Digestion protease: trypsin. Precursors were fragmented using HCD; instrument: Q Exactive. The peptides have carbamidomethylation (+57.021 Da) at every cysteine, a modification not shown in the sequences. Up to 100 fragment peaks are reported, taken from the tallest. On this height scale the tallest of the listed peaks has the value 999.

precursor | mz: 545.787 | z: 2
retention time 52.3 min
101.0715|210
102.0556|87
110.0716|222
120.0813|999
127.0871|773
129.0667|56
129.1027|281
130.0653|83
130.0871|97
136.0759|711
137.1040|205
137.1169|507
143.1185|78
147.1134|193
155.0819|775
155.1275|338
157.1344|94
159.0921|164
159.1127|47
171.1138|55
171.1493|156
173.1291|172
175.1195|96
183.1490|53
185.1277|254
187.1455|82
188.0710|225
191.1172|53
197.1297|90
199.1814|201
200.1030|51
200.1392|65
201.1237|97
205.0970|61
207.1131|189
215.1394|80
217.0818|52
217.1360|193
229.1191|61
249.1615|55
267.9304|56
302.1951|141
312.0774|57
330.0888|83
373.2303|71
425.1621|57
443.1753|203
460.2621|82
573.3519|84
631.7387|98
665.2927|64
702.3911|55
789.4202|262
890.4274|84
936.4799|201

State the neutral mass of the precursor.
Computed: 1089.559 Da. Method: (m/z − 1.00728) × 2.

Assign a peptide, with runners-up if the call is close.
GPFSEISAFK(+8.01), probability 0.99

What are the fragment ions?
120.0813: imm F
155.0819: b2
127.0871: a2
137.1169: y1-H2O
155.1275: y1
789.4202: y7
936.4799: y8
302.1951: y2
102.0556: imm E
573.3519: y5
460.2621: y4
373.2303: y3
702.3911: y6

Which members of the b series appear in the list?
b2.

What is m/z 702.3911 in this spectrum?
The signal at m/z 702.3911 is annotated y6: the last 6 residues (EISAFK), charge 1+.